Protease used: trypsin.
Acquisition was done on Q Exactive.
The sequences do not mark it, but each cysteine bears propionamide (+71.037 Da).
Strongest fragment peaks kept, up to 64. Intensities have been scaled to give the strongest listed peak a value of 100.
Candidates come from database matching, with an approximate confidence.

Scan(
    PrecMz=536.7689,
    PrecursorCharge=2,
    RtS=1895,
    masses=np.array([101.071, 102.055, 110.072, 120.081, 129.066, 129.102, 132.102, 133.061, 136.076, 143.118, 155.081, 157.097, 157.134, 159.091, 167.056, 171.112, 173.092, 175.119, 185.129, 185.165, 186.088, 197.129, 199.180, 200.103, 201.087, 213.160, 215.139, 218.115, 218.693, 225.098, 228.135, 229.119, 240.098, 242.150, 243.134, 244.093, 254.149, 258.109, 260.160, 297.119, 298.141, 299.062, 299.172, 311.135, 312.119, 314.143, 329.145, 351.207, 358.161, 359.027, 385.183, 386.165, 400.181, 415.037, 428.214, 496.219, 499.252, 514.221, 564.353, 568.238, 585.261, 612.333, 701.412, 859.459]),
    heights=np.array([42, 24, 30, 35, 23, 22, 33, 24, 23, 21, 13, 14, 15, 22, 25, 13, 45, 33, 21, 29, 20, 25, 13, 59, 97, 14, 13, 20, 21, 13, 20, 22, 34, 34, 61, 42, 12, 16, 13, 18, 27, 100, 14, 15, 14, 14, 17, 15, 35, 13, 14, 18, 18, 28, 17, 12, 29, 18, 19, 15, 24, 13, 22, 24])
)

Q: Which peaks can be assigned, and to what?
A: 132.102 [y1 +L] | 260.160 [y2 +Q] | 201.087 [b2 +AE] | 258.109 [b3 +G] | 386.165 [b4 +Q] | 514.221 [b5 +Q] | 585.261 [b6 +A] | 242.150 [y2-H2O] | 243.134 [y2-NH3] | 358.161 [y3-NH3] | 240.098 [b3-H2O] | 496.219 [b5-H2O] | 568.238 [b6-NH3] | 173.092 [a2] | 314.143 [internal-GQQ] | 385.183 [internal-GQQA] | 428.214 [internal-QALD] | 101.071 [imm(Q)] | 102.055 [imm(E)]

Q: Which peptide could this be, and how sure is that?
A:
- AEGQQALDQL, 99%